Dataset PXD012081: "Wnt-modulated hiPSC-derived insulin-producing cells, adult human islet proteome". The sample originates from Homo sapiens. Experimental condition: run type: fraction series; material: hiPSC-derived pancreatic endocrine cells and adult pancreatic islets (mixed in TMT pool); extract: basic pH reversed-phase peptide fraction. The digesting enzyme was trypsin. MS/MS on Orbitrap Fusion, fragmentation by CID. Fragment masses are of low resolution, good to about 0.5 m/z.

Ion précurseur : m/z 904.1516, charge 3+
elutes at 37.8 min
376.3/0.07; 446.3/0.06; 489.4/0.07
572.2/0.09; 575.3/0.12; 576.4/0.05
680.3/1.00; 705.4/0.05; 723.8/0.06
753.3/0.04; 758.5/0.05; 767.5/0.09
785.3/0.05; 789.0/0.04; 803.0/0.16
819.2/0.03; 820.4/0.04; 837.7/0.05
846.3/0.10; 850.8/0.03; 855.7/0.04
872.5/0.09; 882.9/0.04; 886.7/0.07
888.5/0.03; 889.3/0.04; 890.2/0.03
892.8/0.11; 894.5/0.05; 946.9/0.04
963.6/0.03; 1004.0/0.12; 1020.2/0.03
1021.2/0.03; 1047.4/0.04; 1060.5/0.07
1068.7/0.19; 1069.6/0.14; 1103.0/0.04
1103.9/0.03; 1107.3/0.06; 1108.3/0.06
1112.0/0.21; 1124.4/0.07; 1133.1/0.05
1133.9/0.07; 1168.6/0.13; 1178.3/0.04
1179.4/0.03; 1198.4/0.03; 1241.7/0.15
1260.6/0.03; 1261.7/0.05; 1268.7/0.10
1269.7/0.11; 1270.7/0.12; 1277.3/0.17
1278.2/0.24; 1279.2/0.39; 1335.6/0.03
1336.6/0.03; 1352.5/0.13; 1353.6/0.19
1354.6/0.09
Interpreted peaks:
* 376.3 = y1
* 446.3 = b2
* 489.4 = y2
* 572.2 = b6^2
* 575.3 = b3
* 576.4 = b3 M+1
* 680.3 = b8^2 or y15^3
* 705.4 = y4
* 846.3 = b12^2
* 888.5 = y6-H2O
* 963.6 = y14^2
* 1004.0 = b15^2
* 1020.2 = y15^2
* 1068.7 = y16^2
* 1112.0 = b17^2
* 1133.1 = y17^2
* 1352.5 = y11
Proposed peptides:
* [+229.1629]-SEEPLK[+229.1629]TDSSASNSNSELK[+229.1629] (confidence 0.99)
Elemental formula: C105[13C]12H195N26[15N]3O43
Calculated monoisotopic mass: 2709.4277 Da
Explained intensity: 39%
Bonds covered: 10 of 18
Protein: Lysine-specific demethylase 3B (KDM3B, Q7LBC6)
Location: 1188-1206
Organism: Homo sapiens
Neutral mass: 2709.433 Da